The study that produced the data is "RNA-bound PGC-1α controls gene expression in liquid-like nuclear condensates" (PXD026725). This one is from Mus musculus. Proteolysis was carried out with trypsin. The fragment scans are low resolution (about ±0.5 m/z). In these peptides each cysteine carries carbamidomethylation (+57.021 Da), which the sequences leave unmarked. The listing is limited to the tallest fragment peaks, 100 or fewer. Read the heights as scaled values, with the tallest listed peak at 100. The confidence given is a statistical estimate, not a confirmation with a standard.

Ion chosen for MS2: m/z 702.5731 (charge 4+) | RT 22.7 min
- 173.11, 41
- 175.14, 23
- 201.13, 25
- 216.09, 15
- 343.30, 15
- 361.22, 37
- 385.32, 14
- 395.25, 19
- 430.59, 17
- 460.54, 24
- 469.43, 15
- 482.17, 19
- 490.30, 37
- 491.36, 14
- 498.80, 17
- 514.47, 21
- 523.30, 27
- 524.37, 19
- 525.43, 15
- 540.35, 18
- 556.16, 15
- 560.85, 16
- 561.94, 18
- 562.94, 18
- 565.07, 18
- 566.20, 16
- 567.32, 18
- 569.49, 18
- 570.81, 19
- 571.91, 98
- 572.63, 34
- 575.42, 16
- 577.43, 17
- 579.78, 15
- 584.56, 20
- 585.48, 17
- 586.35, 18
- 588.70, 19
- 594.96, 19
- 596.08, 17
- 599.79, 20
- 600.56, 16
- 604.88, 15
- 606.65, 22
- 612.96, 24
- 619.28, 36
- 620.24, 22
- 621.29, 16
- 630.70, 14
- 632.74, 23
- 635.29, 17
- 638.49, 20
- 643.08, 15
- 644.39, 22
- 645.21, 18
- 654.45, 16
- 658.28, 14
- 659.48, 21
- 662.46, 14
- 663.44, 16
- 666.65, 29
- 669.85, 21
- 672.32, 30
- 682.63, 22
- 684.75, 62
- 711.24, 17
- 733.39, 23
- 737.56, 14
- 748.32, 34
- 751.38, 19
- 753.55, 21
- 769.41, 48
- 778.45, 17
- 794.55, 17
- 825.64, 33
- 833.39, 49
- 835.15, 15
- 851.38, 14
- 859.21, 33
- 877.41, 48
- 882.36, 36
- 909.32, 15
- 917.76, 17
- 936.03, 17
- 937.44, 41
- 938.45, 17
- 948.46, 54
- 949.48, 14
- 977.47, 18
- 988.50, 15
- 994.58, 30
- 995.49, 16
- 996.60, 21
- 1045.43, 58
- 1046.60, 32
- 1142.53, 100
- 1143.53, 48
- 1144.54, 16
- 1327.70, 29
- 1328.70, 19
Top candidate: AEGSLHSSPAGPSSSKGQPPAEEEEGER
Match confidence: 99%
Chemical formula: C114H179N35O48; Intensity explained: 46%; Bonds covered: 15 of 27; Residues the ladder does not order: A1-E2, G3-S8, P9-A10, S13-K16, G17-Q18, G26-E27
Fragment assignments:
ion	m/z
y10+	1142.53
y10++	571.91
y9+	1045.43
y8+	948.46
b18++	833.39
y10+ isotope	1143.53
y7+	877.41
b8+ or b17++	769.41
a2+	173.11
b10+	937.44
y3+	361.22
y4+	490.30
b19++	882.36
y5+	619.28
y6+	748.32
y16++	859.21
y9+ isotope	1046.60
b11+	994.58
y12+	1327.70
y9++	523.30
b2+	201.13
y1+	175.14
b8-H2O+	751.38
y12+ isotope	1328.70
b10+ isotope	938.45
y18++	936.03
b11+ isotope	995.49
b10++	469.43
y8+ isotope	949.48
y4+ isotope	491.36
b8++	385.32